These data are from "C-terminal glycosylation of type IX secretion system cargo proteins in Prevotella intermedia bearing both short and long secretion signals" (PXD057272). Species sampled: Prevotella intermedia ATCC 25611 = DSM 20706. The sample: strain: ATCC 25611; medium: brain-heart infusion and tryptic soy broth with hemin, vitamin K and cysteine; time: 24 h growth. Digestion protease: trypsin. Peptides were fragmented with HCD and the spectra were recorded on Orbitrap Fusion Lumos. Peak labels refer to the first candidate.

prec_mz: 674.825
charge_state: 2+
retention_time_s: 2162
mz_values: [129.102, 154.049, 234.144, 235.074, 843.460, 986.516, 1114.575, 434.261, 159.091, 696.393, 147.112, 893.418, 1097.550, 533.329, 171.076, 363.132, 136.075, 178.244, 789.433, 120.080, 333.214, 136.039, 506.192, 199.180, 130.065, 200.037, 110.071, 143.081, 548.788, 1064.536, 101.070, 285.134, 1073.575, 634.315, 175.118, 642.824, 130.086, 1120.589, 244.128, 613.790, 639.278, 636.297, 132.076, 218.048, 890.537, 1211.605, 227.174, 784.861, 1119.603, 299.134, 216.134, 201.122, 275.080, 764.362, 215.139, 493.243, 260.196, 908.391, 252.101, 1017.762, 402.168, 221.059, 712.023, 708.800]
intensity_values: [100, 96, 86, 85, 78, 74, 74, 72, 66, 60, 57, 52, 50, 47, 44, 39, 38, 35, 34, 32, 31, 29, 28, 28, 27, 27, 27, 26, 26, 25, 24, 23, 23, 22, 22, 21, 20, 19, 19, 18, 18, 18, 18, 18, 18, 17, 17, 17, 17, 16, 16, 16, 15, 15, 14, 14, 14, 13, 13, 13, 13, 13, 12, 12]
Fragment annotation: y1-H2O+ at 129.102, y2+ at 234.144, b2+ at 235.074, y7+ at 843.460, y8+ at 986.516, y9+ at 1114.575, y4+ at 434.261, y6+ at 696.393, y1+ at 147.112, y9-NH3+ at 1097.550, y5+ at 533.329, b2-CH4SO+ at 171.076, b3+ at 363.132, Y immonium at 136.075, F immonium at 120.080, y3+ at 333.214, b4+ at 506.192, y9-H2O++ at 548.788, Q immonium at 101.070, prec-CH4SO++ at 642.824, y1-NH3+ at 130.086, b3-CH4SO+ at 299.134, y2-H2O+ at 216.134, internal VT at 201.122
Best candidate: SM[Oxidation]QE[Methyl]FYVTVSK
Confidence in the match: very likely
Modifications: oxidation on M2 and methylation on E4 | Calculated monoisotopic mass: 1347.6381 Da | Matched intensity: 55% | Measured neutral mass: 1347.635 Da